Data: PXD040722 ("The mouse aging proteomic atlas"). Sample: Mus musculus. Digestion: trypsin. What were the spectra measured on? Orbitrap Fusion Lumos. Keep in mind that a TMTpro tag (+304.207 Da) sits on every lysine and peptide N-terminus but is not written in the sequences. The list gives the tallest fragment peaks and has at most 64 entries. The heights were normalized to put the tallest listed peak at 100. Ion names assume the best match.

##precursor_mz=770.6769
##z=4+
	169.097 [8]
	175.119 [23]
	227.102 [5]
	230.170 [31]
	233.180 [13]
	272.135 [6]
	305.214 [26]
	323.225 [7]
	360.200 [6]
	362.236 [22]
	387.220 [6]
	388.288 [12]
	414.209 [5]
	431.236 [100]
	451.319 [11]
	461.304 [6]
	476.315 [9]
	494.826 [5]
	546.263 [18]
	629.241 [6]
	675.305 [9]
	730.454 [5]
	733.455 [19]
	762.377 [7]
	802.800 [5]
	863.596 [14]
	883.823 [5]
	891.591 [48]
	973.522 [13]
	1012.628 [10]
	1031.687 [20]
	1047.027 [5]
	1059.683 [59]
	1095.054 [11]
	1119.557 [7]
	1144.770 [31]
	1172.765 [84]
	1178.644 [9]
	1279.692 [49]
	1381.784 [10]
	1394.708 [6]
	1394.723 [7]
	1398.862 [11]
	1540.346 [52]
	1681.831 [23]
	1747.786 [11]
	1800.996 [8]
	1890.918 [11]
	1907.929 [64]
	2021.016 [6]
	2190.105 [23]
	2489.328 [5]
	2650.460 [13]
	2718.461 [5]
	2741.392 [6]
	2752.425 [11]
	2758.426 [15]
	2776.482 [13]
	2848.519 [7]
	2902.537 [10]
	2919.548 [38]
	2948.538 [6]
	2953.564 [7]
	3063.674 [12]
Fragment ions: 175.119 -> y1+ +R, 360.200 -> y3+ +AN, 431.236 -> y4+ +A, 546.263 -> y5+ +D, 675.305 -> y6+ +E, 1178.644 -> y8+ +AK, 1279.692 -> y9+ +T, 1394.723 -> y10+ +D, 1681.831 -> y13+ +GTE, 1907.929 -> y15+ +PE, 2021.016 -> y16+ +L, 1095.054 -> y18++ +PA, 2718.461 -> y20+ +PK, 362.236 -> b1+ +G, 891.591 -> b3+ +PK, 494.826 -> b4++ +P, 1059.683 -> b5+ +A, 1172.765 -> b6+ +L, 1398.862 -> b8+ +PE, 1800.996 -> b12+, 883.823 -> b17+++, 272.135 -> y2-NH3+, 414.209 -> y4-NH3+, 863.596 -> a3+, 1031.687 -> a5+, 1144.770 -> a6+, 1540.346 -> p++, 169.097 -> internal PA, 227.102 -> internal PE, 629.241 -> internal PEGTED, 305.214 -> tag ion
Best match: GPKPALPEGTEDTAKEDAANR
Probability correct: 0.99
Modified residues: only the fixed ones
Matched intensity: 67%
Cleavages seen: 14 of 20
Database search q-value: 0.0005
Organism: Mus musculus
Peptide ends: one end was not made by the enzyme
Residues the ladder does not order: P2-K3, P7-E8, G9-E11, A14-K15, A19-N20